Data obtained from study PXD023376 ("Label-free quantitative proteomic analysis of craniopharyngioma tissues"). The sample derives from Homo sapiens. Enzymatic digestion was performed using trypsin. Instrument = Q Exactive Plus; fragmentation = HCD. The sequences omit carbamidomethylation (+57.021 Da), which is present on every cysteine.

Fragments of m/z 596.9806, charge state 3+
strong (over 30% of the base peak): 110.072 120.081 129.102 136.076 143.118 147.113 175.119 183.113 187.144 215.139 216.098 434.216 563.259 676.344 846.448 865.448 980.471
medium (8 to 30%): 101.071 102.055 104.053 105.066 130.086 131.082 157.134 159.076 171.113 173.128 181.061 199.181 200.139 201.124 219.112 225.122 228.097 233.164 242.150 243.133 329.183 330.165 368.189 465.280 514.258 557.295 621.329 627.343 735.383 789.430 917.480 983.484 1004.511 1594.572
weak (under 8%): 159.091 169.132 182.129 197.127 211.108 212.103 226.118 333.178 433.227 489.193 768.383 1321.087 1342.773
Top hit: SQLQGLSASAGLLEQMR
Certainty: very high
Runners-up: n/a
Molecular formula: C74H129N23O26S
Calculated mass: 1787.9200 Da
Error: -0.0 ppm
Intensity explained: 40%
Bond coverage: 12 of 16
Measured neutral mass: 1787.920 Da
Order not fixed by the main ion series: S1-Q2, Q4-G5, S7-A8, Q15-M16
Matched peaks: 101.07 [imm. Q]; 102.06 [imm. E]; 104.05 [imm. M]; 175.12 [y1]; 216.10 [b2]; 242.15 [internal AGL]; 329.18 [b3]; 330.17 [y5-NH3 2+]; 434.22 [y3]; 514.26 [b5]; 563.26 [y4]; 627.34 [b6]; 676.34 [y5]; 768.38 [b8-NH3]; 789.43 [y6]; 846.45 [y7]; 917.48 [y8]; 983.48 [b11-NH3]; 1004.51 [y9]